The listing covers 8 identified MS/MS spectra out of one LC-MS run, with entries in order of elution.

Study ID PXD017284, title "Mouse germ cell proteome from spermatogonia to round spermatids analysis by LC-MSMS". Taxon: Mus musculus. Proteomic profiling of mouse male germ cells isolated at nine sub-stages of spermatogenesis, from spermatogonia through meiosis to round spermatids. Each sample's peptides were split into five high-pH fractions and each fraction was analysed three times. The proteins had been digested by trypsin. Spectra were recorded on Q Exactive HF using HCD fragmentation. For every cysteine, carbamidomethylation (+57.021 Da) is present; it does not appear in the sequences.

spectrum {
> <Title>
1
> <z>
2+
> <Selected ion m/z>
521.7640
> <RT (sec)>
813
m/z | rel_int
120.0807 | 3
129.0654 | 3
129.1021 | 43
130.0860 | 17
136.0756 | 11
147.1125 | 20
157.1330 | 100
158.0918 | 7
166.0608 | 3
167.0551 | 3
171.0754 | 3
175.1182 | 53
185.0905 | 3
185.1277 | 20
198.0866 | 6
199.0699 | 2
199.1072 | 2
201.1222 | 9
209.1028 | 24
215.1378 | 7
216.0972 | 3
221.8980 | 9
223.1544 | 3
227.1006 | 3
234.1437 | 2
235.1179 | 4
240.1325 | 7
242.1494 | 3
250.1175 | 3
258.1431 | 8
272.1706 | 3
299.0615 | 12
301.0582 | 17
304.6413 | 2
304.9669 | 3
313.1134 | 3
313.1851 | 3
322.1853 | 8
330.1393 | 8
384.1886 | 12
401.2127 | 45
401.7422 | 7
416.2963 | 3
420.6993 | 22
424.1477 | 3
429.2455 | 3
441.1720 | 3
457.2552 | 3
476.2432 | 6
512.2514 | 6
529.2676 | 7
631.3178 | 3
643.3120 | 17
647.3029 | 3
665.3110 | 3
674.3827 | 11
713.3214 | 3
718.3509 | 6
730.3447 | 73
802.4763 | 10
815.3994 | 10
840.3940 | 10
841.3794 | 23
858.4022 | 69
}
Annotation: a2 (157.1330), y1-NH3 (158.0918), y1 (175.1182), b2 (185.1277), internal-QS-H2O (198.0866), internal-PE-CO (199.1072), internal-QS (216.0972), internal-PE (227.1006), internal-IQ (242.1494), b3 (313.1851), internal-QSN (330.1393), y3-NH3 (384.1886), y3 (401.2127), y7-H2O++ (420.6993), y4 (529.2676), y5 (643.3120), y6-NH3 (713.3214), y6 (730.3447), y7-H2O (840.3940), y7-NH3 (841.3794), y7 (858.4022)
Candidate sequences: {"AIQSNQPER": "99%"}
Calculated mass: 1041.5203 Da
Species: Mus musculus
Neutral mass: 1041.513 Da

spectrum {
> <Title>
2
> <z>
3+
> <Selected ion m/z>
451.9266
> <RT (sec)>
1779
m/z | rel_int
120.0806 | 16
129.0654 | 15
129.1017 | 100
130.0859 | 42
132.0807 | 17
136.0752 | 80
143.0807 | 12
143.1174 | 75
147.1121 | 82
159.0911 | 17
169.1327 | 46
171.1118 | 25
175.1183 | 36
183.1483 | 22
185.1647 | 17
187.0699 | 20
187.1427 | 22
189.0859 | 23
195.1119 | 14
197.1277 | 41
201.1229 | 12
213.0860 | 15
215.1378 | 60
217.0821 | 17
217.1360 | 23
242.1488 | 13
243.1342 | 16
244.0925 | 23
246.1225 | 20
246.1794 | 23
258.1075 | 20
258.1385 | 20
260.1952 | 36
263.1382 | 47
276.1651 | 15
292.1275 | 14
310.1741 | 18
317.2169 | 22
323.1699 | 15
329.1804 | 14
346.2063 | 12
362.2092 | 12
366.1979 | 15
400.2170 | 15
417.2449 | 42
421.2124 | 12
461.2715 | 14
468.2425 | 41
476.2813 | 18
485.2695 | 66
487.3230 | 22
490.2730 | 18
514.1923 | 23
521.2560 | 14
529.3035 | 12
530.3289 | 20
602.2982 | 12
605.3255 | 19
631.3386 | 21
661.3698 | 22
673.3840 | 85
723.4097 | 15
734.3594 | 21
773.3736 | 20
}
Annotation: y1-H2O (129.1017), y1-NH3 (130.0859), y1 (147.1121), internal-GLA (242.1488), internal-GEG (244.0925), y2 (246.1794), y3 (317.2169), b4-NH3 (468.2425), b4 (485.2695), y5 (487.3230), y7 (673.3840)
Candidate sequences: {"KVEQPVGEGLAVK": "99%"}
Calculated mass: 1352.7664 Da
Species: Mus musculus
Neutral mass: 1352.758 Da

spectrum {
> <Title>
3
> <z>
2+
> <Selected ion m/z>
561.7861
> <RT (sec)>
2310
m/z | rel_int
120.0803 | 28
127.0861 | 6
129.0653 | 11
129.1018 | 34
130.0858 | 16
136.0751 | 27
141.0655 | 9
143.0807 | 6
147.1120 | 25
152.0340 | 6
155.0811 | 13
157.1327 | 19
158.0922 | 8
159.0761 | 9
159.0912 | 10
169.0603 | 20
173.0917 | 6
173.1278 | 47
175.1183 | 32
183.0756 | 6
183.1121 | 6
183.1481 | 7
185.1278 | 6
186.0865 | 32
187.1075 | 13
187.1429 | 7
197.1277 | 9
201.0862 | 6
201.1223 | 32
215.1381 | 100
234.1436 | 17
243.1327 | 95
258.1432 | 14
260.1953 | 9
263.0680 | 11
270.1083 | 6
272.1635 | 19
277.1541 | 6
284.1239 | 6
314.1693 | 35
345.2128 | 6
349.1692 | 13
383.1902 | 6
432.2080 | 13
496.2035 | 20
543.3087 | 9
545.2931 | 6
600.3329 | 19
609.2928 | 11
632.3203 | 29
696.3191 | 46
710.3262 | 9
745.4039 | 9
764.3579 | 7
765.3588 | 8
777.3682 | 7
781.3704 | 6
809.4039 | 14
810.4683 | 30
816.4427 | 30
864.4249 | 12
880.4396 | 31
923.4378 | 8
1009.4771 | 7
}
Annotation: y1-H2O (129.1018), y1-NH3 (130.0858), y1 (147.1120), a2 (215.1381), y2 (234.1436), b2 (243.1327), b3 (314.1693), y3 (349.1692), y8-NH3++ (432.2080), y4 (496.2035), y5-CH4SO (545.2931), y5 (609.2928), y6-CH4SO (632.3203), y6 (696.3191), y7-CH4SO (745.4039), y7 (809.4039), y8-CH4SO (816.4427), y8 (880.4396), y9 (1009.4771)
Candidate sequences: {"LEAISIM[Oxidation]DSK": "99%"}
Calculated mass: 1121.5638 Da
Species: Mus musculus
Neutral mass: 1121.558 Da

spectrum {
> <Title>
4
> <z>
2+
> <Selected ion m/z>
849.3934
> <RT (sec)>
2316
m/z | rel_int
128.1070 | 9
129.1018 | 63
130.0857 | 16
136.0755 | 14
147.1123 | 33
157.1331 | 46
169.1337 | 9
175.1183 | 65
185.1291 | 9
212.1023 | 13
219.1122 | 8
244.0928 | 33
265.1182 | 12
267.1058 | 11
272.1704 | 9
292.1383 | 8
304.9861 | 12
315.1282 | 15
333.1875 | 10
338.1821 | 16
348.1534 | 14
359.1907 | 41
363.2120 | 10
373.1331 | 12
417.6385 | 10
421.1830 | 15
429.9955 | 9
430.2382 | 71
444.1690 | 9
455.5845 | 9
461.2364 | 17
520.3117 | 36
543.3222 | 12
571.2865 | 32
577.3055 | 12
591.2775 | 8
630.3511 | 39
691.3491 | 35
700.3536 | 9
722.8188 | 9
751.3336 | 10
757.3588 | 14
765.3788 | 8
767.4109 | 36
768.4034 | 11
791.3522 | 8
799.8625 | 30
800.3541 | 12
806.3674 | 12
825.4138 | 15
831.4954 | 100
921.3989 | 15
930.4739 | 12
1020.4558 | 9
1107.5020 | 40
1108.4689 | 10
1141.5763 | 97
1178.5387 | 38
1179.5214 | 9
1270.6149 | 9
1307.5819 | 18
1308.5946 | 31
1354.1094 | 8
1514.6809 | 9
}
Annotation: a2 (169.1337), y1 (175.1183), internal-PGH (292.1383), y3 (333.1875), internal-PGHE (421.1830), internal-VDDN (444.1690), y5 (577.3055), b6 (591.2775), y6 (691.3491), y13++ (722.8188), y14++ (751.3336), y15-NH3++ (791.3522), y15++ (799.8625), y7 (806.3674), y8 (921.3989), y9 (1020.4558), y10 (1107.5020), y11 (1178.5387), y12 (1307.5819)
Candidate sequences: {"VPGHEASVDDNPFGTR": "99%"}
Calculated mass: 1696.7805 Da
Species: Mus musculus
Neutral mass: 1696.772 Da

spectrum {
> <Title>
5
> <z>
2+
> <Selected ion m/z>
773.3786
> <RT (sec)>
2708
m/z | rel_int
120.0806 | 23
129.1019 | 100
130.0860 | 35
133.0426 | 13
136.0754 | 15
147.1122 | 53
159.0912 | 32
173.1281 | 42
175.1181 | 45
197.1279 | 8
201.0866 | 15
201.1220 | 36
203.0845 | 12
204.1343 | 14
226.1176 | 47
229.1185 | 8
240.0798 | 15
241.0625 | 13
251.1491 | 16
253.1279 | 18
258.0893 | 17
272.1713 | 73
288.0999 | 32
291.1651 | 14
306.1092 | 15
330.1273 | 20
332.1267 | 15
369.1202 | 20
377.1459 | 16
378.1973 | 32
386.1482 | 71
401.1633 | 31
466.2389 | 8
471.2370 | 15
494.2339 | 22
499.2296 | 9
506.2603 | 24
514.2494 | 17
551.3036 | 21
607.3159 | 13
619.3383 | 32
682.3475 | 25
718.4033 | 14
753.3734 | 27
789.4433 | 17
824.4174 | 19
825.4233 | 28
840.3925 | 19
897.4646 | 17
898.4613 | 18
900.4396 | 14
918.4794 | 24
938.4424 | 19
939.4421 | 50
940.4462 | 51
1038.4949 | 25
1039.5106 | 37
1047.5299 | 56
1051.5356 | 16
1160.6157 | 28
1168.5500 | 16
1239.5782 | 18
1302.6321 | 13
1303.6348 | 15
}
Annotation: y1-H2O (129.1019), y1-NH3 (130.0860), a1 (133.0426), y1 (147.1122), b2-H2O (240.0798), b2 (258.0893), y3 (291.1651), internal-EEA (330.1273), b3-NH3 (369.1202), y4 (378.1973), b3 (386.1482), a4 (471.2370), b4 (499.2296), y5 (506.2603), y6 (619.3383), y7 (718.4033), y8 (789.4433), y9 (918.4794), y10 (1047.5299), y11 (1160.6157), b10 (1168.5500)
Candidate sequences: {"CPQIEEAVIQSGSK": "99%"}
Calculated mass: 1544.7505 Da
Species: Mus musculus
Neutral mass: 1544.743 Da

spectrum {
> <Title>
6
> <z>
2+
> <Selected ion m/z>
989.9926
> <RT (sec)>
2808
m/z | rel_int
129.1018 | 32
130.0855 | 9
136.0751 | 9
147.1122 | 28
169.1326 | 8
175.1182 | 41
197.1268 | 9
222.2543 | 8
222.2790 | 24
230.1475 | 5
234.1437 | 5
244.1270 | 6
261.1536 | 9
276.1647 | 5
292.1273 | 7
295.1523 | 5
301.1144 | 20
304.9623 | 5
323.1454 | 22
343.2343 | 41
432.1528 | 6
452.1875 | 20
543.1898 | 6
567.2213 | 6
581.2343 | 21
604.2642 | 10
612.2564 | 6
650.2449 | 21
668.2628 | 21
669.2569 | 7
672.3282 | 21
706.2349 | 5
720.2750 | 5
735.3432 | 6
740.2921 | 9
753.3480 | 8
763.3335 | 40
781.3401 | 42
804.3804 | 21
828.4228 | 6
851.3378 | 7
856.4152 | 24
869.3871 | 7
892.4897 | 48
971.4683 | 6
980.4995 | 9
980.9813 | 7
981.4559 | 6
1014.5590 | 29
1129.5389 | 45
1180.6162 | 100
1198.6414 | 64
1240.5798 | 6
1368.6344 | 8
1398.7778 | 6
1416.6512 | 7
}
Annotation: y1-H2O (129.1018), y1-NH3 (130.0855), immonium Y (136.0751), y1 (147.1122), internal-VP-CO (169.1326), internal-VP (197.1268), a4 (295.1523), b4 (323.1454), y3 (343.2343), b5 (452.1875), b6 (581.2343), b7-H2O (650.2449), b7 (668.2628), a8 (753.3480), b8-H2O (763.3335), b8 (781.3401), precursor-H2O++ (980.9813), y10 (1014.5590), y12 (1198.6414)
Candidate sequences: {"AGGHEESIPSPPGYSAVPVK": "90%"}
Calculated mass: 1977.9796 Da
Species: Mus musculus
Neutral mass: 1977.971 Da

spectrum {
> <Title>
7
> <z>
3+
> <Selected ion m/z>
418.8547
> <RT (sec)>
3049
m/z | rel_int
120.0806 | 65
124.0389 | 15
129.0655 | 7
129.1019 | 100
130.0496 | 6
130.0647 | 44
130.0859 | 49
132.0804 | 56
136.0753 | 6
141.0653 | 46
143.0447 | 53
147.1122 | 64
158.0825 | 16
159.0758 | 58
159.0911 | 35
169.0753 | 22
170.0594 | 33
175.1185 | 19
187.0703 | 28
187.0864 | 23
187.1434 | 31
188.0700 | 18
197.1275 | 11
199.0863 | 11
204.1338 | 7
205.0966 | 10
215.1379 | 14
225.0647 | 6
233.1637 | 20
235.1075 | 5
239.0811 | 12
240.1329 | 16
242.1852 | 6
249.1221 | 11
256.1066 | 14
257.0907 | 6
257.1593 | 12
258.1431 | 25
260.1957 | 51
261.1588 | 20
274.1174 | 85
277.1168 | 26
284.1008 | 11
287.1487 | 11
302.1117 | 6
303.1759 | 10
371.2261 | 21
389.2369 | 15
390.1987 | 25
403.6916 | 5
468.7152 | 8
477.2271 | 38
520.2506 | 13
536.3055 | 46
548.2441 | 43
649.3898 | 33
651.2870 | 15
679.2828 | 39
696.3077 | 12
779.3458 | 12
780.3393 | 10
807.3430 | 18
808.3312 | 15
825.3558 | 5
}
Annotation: immonium F (120.0806), y1-H2O (129.1019), y1-NH3 (130.0859), y1 (147.1122), immonium W (159.0911), y2-H2O (257.1593), y2-NH3 (258.1431), a2 (274.1174), b2-H2O (284.1008), b2 (302.1117), y6++ (403.6916), y7-NH3++ (468.7152), y7++ (477.2271), internal-FRDE (548.2441)
Candidate sequences: {"DWFRDEMQK": "90%"}
Calculated mass: 1253.5499 Da
Species: Mus musculus
Neutral mass: 1253.542 Da

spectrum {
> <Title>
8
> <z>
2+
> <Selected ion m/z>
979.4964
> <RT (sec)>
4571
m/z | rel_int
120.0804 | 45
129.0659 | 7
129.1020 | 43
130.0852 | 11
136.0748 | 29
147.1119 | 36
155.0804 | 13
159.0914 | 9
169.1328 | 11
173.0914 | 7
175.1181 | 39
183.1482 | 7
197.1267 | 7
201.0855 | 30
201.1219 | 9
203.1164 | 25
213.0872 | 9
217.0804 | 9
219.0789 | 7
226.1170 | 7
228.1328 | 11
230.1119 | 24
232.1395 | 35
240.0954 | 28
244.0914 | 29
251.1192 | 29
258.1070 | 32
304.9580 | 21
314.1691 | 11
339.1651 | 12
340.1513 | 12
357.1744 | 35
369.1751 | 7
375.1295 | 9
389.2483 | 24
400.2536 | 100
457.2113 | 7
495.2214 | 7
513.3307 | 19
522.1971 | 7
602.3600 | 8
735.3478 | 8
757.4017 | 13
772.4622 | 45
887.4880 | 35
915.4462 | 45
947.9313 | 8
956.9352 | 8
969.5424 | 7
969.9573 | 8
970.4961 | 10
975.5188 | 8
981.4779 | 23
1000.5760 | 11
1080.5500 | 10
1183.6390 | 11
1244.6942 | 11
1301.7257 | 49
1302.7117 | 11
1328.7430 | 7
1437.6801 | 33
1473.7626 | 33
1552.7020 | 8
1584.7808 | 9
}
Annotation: immonium F (120.0804), y1 (175.1181), a2 (230.1119), b2-H2O (240.0954), b2 (258.1070), b3-H2O (339.1651), b3-NH3 (340.1513), b3 (357.1744), y3 (389.2483), y5 (602.3600), y7 (772.4622), y8 (887.4880), precursor-H2O++ (970.4961), y9 (1000.5760), y11 (1244.6942), y12 (1301.7257), y14 (1473.7626), y15-NH3 (1584.7808)
Candidate sequences: {"QEVQGDGPFLDGINVTIR": "99%"}
Calculated mass: 1956.9905 Da
Species: Mus musculus
Neutral mass: 1956.978 Da